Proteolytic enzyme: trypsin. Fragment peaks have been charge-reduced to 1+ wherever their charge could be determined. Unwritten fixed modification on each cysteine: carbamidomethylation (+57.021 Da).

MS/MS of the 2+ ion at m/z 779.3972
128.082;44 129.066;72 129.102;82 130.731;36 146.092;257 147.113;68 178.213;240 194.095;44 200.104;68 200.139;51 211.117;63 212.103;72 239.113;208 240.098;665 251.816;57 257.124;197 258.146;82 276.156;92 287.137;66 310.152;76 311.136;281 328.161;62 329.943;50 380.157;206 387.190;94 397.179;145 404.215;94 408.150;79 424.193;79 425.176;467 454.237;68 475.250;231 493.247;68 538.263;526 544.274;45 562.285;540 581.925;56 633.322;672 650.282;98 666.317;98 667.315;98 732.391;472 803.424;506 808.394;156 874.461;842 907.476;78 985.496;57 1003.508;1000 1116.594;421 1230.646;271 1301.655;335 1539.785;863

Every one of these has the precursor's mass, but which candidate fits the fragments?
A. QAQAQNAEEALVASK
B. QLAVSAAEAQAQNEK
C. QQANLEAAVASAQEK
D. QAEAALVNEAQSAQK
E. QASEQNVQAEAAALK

The answer is C. Matched b and y ions by option: 4 for A, 2 for B, 15 for C, 2 for D and 3 for E.

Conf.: 0.99
Interpreted peaks:
| m/z | ion |
|---|---|
| 129.102 | y(1)-H2O |
| 147.113 | y(1) |
| 200.104 | internal-QA |
| 239.113 | b(2)-H2O |
| 240.098 | b(2)-NH3 |
| 257.124 | b(2) |
| 258.146 | y(2)-H2O |
| 276.156 | y(2) |
| 287.137 | internal-SAQ |
| 310.152 | b(3)-H2O |
| 311.136 | b(3)-NH3 |
| 328.161 | b(3) |
| 387.190 | y(3)-NH3 |
| 404.215 | y(3) |
| 424.193 | b(4)-H2O |
| 425.176 | b(4)-NH3 |
| 475.250 | y(4) |
| 493.247 | y(10)-H2O++ |
| 538.263 | b(5)-NH3 |
| 544.274 | y(5)-H2O |
| 562.285 | y(5) |
| 633.322 | y(6) |
| 666.317 | b(6)-H2O |
| 667.315 | b(6)-NH3 |
| 732.391 | y(7) |
| 803.424 | y(8) |
| 808.394 | b(8)-H2O |
| 874.461 | y(9) |
| 907.476 | b(9)-H2O |
| 985.496 | y(10)-H2O |
| 1003.508 | y(10) |
| 1116.594 | y(11) |
| 1230.646 | y(12) |
| 1301.655 | y(13) |